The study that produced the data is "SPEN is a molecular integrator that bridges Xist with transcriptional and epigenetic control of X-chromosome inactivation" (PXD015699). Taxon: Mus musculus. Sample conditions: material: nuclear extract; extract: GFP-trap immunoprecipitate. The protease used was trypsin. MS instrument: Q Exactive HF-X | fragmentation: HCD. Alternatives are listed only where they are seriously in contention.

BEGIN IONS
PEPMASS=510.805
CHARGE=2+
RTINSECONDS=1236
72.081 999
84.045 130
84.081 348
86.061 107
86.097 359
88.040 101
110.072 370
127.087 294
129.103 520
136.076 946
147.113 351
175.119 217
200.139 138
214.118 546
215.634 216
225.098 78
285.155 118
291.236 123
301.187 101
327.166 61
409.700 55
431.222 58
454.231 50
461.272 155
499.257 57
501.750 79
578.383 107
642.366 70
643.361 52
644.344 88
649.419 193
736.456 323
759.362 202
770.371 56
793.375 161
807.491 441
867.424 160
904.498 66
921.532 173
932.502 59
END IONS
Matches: {"VNASASSLK[Label:13C(6)15N(2)]K[Label:13C(6)15N(2)]": "99%"}
Chemical formula: C30[13C]12H77N9[15N]4O15
Explained intensity: 41%
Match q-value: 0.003
Observed mass: 1019.595 Da
Matched peaks:
72.081: imm. V
86.097: imm. L/I
214.118: b2
285.155: b3
291.236: y2
461.272: y9++
578.383: y5
649.419: y6
736.456: y7
807.491: y8
904.498: y9-NH3
921.532: y9